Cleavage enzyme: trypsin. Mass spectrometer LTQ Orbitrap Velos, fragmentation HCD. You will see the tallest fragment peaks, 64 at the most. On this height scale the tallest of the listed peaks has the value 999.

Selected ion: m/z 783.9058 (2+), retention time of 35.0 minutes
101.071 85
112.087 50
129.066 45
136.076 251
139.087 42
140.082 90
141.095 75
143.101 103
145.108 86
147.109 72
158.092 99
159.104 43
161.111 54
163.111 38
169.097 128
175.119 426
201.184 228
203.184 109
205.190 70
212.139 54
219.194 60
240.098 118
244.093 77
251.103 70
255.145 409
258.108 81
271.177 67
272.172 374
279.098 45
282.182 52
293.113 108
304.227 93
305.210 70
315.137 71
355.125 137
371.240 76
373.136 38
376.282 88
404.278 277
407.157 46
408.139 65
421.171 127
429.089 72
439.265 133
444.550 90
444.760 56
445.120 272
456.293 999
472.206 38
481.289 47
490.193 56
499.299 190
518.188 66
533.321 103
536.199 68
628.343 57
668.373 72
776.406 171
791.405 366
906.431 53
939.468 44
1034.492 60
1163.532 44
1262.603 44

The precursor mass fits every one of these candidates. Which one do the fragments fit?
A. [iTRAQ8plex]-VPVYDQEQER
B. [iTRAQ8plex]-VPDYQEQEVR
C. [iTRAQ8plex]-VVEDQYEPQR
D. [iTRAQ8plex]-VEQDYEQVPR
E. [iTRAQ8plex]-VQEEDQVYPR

D, which is [iTRAQ8plex]-VEQDYEQVPR.

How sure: high, 99%
Labelled peaks:
175.12: y1
255.15: y2-17
272.17: y2
791.41: y6
404.28: b1
136.08: imm Y
499.30: y4
776.41: b4
355.13: internal EQD-18
421.17: internal YEQ
533.32: b2
158.09: y1-17
376.28: a1
101.07: imm Q
371.24: y3
305.21: whole tag
536.20: internal EQDY
408.14: internal DYE
1034.49: y8
628.34: y5
906.43: y7
112.09: imm R-17
481.29: y4-18
407.16: internal QDY
939.47: b5
1163.53: y9
373.14: internal EQD